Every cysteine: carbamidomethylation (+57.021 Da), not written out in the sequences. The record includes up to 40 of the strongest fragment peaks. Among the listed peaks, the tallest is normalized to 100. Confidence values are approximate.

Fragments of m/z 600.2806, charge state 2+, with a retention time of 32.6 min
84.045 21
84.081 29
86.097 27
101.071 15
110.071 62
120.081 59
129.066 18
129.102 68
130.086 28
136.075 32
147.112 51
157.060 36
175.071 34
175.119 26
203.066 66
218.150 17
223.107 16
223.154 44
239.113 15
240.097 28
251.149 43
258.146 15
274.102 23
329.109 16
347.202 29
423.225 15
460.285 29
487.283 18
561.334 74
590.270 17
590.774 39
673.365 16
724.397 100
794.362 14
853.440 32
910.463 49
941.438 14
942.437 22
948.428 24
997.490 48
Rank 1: SDSGEYTLTAR (prob. 99%)
Mods: none; Calculated mass: 1198.5466 Da; Precursor error: +0.0 ppm; Intensity explained: 46%; Cleavages seen: 8 of 10; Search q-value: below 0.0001; Order not fixed by the main ion series: S1-D2, T9-A10
Explained peaks: 84.045 imm E-H2O | 86.097 imm L/I | 136.075 imm Y | 175.071 a2 | 175.119 y1 | 203.066 b2 | 274.102 int(SGE) | 329.109 b4-H2O | 347.202 y3 | 460.285 y4 | 561.334 y5 | 724.397 y6 | 853.440 y7 | 910.463 y8 | 997.490 y9

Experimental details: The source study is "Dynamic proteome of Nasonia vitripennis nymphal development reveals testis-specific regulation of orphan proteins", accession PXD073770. Sample origin: Nasonia vitripennis. Proteins were digested with trypsin. Acquired on Q Exactive HF.